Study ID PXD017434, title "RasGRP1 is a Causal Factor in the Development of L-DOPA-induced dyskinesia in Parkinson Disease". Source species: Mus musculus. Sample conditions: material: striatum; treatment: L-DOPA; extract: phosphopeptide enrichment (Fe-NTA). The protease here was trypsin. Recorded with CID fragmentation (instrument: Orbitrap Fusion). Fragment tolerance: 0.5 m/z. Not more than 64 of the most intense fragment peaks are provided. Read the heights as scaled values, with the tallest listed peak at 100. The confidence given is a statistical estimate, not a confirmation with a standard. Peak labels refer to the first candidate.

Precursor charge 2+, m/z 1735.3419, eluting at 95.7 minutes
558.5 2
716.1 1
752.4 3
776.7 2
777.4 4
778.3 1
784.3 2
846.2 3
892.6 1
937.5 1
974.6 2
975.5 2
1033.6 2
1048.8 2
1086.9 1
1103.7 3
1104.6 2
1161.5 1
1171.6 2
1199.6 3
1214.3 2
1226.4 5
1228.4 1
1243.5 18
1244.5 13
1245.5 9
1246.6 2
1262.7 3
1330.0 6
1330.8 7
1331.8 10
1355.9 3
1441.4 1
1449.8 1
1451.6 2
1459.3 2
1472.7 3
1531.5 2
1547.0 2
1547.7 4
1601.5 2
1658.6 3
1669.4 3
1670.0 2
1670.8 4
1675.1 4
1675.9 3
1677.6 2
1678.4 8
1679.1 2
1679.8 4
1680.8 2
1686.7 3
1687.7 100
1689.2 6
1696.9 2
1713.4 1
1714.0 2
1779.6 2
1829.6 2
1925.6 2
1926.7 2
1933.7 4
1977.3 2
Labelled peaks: {"776.7": "y5", "1330.0": "y11", "1675.1": "y14", "1103.7": "b9", "1243.5": "b11-H3PO4", "1244.5": "b11-H3PO4 iso1", "1675.9": "y14 iso1"}
Best candidate: (tmt)-AEGAGTEEEGT(ph)PK(tmt)ESEPQAAADATEVK(tmt)
Probability correct: 85%
Alternatives: (tmt)-AEGAGTEEEGTPK(tmt)ES(ph)EPQAAADATEVK(tmt) - 5%
The site of the modification is ambiguous.
Cleavages seen: 4 of 26
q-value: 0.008
Source protein: Brain acid soluble protein 1 (Basp1, Q91XV3)
Species: Mus musculus
Observed mass: 3468.669 Da
Order taken from the database: A1-E9, G10-K13, E14-E16, P17-D22, A23-K27